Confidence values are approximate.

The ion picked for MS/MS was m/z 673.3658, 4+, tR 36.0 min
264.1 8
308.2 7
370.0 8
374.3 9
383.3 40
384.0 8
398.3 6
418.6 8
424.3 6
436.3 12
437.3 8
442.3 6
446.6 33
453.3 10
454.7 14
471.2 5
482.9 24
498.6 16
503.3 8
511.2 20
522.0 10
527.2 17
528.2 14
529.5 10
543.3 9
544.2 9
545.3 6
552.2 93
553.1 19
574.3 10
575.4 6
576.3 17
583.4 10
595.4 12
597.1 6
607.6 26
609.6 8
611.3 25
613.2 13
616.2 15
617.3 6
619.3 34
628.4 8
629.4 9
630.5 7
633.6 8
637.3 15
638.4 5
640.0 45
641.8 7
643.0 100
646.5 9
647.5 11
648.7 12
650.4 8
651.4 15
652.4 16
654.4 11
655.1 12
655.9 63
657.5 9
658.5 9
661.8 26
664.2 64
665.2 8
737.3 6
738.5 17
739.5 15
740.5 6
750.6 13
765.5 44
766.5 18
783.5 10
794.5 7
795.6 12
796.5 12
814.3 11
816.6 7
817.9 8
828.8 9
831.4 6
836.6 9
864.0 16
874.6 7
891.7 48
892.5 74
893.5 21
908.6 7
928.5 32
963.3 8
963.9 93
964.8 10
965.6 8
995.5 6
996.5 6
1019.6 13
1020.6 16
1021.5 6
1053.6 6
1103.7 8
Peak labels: b18³⁺ = 643.0; b10²⁺ = 552.2; b18²⁺ = 963.9; y7 = 765.5; y7²⁺ = 383.3; b17³⁺ = 619.3; b17²⁺ = 928.5; y7+i = 766.5; b8²⁺ = 454.7; b15²⁺ = 814.3; y8 = 836.6; y6-H2O = 650.4; b9²⁺ = 503.3; b8 = 908.6; y4 = 442.3; y4-H2O = 424.3
Candidate: AKKPEEPQPPPKAVEVEAPPEPTPK, 0.99
Molecular formula: C122H196N30O38
Calculated mass: 2689.4327 Da
Intensity explained: 31%
Cleavages seen: 7 of 24
Protein's organism: Mus musculus
Neutral mass: 2689.434 Da

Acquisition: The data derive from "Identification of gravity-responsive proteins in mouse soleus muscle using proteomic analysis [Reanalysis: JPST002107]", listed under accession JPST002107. This one is from Mus musculus. Recorded for this sample: strain: C57BL/6J; material: soleus muscle; treatment: hindlimb unloading. Enzymatic digestion was performed using trypsin. Measurements were performed with LTQ Orbitrap Elite as the instrument. Fragment tolerance: 0.5 m/z.